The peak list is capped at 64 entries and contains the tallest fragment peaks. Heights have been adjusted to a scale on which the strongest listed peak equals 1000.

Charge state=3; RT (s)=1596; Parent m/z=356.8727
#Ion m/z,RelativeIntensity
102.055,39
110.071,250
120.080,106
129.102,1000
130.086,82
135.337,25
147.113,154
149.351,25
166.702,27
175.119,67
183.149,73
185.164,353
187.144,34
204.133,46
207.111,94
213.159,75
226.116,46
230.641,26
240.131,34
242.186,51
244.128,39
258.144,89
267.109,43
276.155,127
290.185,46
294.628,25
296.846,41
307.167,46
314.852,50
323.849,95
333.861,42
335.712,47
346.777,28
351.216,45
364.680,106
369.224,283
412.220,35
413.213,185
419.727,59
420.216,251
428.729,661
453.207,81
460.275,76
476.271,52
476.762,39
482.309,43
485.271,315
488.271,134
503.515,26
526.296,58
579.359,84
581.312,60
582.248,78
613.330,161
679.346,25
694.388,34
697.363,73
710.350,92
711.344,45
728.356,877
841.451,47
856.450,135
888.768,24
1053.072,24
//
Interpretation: VLKDSLHEK
Assignment confidence: 0.70
Lower-ranked matches: VLKN[Deamidated]SIHEK (confidence 0.20)
The evidence is split between these peptides.
Neutral mass: 1067.596 Da
Peak labels for the leading candidate: y1-H2O (129.102), y6 (728.356), y7^2 (428.729), a2 (185.164), y8^2 (485.271), y7-NH3^2 (420.216), immonium H (110.071), y3 (413.213), y5 (613.330), y1 (147.113), y7 (856.450), y2 (276.155), y6^2 (364.680), y8^3 (323.849), y3^2 (207.111), y6-H2O (710.350), y2-H2O (258.144), y1-NH3 (130.086), DSLH internal (453.207), b2 (213.159), y7-H2O^2 (419.727), y4 (526.296), LK internal (242.186), y5^2 (307.167), HE internal (267.109), KD internal (244.128), y8-NH3^2 (476.762), immonium E (102.055)

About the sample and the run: The sample is from Homo sapiens. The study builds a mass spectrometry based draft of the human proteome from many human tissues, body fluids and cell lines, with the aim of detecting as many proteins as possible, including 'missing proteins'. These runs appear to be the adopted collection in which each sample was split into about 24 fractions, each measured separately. The protease here was trypsin. Fragmentation = HCD.